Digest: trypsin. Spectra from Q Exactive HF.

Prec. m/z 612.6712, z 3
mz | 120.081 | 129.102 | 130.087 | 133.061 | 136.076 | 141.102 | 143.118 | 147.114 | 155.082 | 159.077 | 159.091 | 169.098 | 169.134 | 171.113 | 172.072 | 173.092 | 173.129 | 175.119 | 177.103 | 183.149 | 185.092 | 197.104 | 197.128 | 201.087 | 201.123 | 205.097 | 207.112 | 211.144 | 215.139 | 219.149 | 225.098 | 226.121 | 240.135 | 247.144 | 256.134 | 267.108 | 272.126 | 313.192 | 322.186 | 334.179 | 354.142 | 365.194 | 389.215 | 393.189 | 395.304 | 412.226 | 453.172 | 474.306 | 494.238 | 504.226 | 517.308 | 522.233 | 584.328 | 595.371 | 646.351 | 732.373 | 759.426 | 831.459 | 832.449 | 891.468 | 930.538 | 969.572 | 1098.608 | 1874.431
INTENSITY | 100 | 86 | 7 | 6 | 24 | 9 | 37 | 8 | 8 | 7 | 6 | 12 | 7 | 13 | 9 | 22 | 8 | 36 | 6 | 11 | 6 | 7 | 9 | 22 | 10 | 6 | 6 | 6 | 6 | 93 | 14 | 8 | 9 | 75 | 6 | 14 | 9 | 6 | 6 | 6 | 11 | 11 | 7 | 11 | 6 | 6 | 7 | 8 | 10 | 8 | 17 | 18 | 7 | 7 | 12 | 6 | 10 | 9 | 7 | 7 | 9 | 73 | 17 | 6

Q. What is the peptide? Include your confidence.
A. {"VFVPASHEPLLEKVDR": 0.99}

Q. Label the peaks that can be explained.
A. 175.12 y1 +R, 389.22 y3 +VD, 517.31 y4 +K, 646.35 y5 +E, 759.43 y6 +L, 969.57 y8 +PL, 1098.61 y9 +E, 247.14 b2 +VF, 219.15 a2, 141.10 PA-CO internal, 159.08 AS internal, 169.10 PA internal, 169.13 VP-CO internal, 183.15 PL-CO internal, 197.10 SH-CO internal, 197.13 VP internal, 211.14 PL internal, 225.10 SH internal, 267.11 HE internal, 354.14 SHE internal, 393.19 PASH internal, 522.23 PASHE internal, 120.08 F immonium

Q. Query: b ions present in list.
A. b2.

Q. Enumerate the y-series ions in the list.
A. y1, y3, y4, y5, y6, y8 and y9.

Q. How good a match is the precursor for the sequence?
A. The theoretical value, m/z 612.6720, yields a relative error of -1.3 ppm.

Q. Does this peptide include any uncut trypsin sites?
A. 1 in total, after K13.